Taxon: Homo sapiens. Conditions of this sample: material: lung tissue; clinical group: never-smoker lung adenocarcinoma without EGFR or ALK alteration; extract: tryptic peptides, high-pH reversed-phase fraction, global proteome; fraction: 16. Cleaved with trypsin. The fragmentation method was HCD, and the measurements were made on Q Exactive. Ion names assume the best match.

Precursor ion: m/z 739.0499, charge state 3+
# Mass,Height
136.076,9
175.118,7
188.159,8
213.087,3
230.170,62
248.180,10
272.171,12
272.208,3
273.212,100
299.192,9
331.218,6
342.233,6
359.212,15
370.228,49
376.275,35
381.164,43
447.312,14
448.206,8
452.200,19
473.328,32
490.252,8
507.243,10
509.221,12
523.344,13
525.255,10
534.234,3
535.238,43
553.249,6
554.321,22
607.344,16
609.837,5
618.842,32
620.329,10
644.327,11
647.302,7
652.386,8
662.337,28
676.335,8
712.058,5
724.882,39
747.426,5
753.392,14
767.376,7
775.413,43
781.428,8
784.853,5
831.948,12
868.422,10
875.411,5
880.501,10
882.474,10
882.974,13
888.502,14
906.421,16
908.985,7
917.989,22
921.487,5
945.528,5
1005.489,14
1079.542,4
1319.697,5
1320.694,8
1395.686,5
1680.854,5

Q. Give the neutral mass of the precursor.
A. Neutral mass = 3 × (m/z − 1.00728) = 2214.128 Da.

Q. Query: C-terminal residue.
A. Lysine (K)

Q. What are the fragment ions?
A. {"y1": 376.275, "y2": 523.344, "y3": 652.386, "y4": 781.428, "y5": 880.501, "y7²⁺": 554.321, "y8²⁺": 618.842, "y10²⁺": 724.882, "y11²⁺": 775.413, "y12²⁺": 831.948, "y13²⁺": 882.474, "y14²⁺": 917.989, "b1": 381.164, "b2": 452.200, "b3": 553.249, "b5": 767.376, "y8-H2O²⁺": 609.837, "y14-H2O²⁺": 908.985, "b3-H2O": 535.238, "a3": 525.255, "cleaved tag": 230.170, "y13²⁺+i": 882.974}

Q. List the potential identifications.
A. [TMT6plex]-C[Trioxidation]ATITPDEARVEEFK[TMT6plex] (prob. 0.90)

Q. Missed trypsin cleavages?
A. 1 missed, following R10.

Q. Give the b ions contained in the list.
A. b1, b2, b3 and b5.

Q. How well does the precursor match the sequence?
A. Using the theoretical m/z of 739.0487, one obtains an error of +1.6 ppm.